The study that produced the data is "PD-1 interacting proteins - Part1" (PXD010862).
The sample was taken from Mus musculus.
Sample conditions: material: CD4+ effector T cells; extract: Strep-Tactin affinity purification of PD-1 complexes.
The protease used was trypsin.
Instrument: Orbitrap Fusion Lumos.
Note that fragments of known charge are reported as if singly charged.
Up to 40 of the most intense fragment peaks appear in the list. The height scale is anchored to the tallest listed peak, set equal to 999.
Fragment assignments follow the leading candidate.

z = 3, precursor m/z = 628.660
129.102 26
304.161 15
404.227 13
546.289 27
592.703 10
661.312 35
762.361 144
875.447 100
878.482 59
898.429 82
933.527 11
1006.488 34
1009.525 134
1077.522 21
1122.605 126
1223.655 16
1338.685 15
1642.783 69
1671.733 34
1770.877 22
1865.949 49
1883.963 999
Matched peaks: y2 (304.161) | y4 (546.289) | y5 (661.312) | y6 (762.361) | y7 (875.447) | y8 (1006.488) | y9 (1077.522) | y13 (1642.783) | y14 (1770.877) | b6 2+ (404.227) | b7 (878.482) | b8 (1009.525) | b9 (1122.605) | b10 (1223.655) | b11 (1338.685) | prec (1883.963)
Proposed peptide: LKNKH[Carbamidomethyl]EAMITDLEER 40%; or LKNK[Carbamidomethyl]HEAMITDLEER 15%; or [Carbamidomethyl]-LKNKHEAMITDLEER 10%
Measured neutral mass: 1882.958 Da